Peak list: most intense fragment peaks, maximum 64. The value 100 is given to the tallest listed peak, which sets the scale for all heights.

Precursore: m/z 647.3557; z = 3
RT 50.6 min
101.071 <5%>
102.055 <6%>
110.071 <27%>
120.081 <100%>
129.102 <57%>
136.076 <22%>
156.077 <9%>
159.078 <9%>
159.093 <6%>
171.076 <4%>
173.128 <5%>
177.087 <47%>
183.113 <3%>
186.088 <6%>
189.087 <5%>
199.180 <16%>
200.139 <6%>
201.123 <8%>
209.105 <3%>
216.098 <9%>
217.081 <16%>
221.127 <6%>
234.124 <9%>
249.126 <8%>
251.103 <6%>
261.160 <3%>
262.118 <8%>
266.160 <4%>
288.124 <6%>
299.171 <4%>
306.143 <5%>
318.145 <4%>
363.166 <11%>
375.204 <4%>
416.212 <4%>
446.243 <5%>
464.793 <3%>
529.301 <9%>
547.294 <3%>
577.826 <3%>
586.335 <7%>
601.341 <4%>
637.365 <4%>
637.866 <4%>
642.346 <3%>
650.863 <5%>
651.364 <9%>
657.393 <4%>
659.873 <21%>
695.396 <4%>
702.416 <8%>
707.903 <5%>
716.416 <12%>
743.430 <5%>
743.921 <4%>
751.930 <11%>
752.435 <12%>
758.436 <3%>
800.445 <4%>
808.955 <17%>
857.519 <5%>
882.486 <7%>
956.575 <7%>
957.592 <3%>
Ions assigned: Imm-F = 120.081 | y2+ = 177.087 | b12++ = 659.873 | b15++ = 808.955 | b2+ = 217.081 | b14++ isotope = 752.435 | b13++ = 716.416 | internal TNF = 363.166 | b14++ = 751.930 | y2-H2O+ = 159.078 | b5+ = 529.301 | b12-NH3++ = 651.364 | internal NF-CO = 234.124 | internal TN = 216.098 | internal TV = 201.123 | internal NF = 262.118 | b9+ = 956.575 | b16++ = 882.486 | b11++ = 586.335 | internal AN = 186.088 | internal AK = 200.139 | b3+ = 288.124 | a2+ = 189.087 | b13-NH3++ = 707.903 | y3-H2O+ = 306.143 | b8+ = 857.519 | b14-NH3++ = 743.430 | b12-H2O++ = 650.863 | internal NFLA = 446.243 | internal TV-CO = 173.128 | b4+ = 416.212 | internal NFL = 375.204 | b15-NH3++ = 800.445 | internal LAN = 299.171 | b6+ = 657.393 | b11-NH3++ = 577.826 | b7+ = 758.436 | internal FL = 261.160 | internal TV-H2O = 183.113
ID: TDAKLKTVVTNFLANFTG
Estimated probability: 0.99
Runners-up: n/a
Elemental formula: C88H142N22O27; Theoretical neutral mass: 1939.0415 Da; Error: +2.0 ppm; Share of listed intensity explained: 65%; Backbone bonds with an ion: 14 of 17; Protein match: ATP synthase subunit alpha, mitochondrial-like (LOC108253615, A0A3Q0JCM3); Neutral mass: 1939.045 Da

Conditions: The analysed material came from Diaphorina citri. Peptides extracted with phenol, chloroform/methanol or TCA/acetone methods, separated by centrifugal ultrafiltration, desalted, and analysed by high-resolution LC-MS/MS on an Orbitrap Fusion Lumos. No protease was added before measurement. Acquisition instrument: Orbitrap Fusion Lumos.